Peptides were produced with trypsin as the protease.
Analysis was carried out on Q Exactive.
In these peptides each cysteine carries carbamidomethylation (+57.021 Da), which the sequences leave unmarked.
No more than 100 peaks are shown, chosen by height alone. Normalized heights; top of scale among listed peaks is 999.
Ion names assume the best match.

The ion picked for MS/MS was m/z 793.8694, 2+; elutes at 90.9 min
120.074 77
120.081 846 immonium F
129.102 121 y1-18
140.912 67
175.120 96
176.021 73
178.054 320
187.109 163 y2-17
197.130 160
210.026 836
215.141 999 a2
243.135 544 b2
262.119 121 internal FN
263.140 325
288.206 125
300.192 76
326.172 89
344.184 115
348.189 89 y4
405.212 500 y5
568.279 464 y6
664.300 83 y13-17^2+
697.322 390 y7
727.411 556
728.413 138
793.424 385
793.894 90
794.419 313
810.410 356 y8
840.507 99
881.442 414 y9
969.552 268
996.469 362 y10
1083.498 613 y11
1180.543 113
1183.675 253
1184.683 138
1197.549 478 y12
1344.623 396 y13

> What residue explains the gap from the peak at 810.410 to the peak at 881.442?
That is a gap of 71.032, so it matches alanine (A) (residue mass 71.037).

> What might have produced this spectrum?
EIFNSDALEYGGSGK
Certainty: secure, 99%

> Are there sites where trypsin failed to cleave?
None present.